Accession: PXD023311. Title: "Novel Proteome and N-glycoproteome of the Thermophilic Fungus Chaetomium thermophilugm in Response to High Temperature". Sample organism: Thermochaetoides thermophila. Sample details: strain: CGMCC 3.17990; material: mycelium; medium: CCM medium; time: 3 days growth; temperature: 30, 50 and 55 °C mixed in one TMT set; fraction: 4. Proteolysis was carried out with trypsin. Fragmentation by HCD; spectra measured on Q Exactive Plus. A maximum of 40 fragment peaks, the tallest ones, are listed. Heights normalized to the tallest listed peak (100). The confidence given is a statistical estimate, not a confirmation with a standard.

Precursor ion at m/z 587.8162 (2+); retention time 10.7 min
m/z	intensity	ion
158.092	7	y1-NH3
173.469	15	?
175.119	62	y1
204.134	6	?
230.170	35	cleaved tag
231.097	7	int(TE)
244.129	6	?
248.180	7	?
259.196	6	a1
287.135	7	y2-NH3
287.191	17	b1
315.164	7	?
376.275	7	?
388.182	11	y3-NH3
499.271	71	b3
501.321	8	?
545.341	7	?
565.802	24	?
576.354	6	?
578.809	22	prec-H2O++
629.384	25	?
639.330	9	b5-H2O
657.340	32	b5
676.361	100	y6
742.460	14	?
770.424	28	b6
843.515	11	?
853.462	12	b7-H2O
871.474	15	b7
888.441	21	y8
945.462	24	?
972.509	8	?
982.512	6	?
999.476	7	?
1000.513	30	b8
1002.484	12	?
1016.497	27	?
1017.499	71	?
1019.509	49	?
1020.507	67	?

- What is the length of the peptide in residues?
  9 amino acid residues.

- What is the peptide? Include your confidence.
  [+229.1629]-GPDGTLTER (0.99)

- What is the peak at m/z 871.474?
  The ion b7 gives the peak at m/z 871.474; it corresponds to the first 7 residues (GPDGTLT), charge 1+.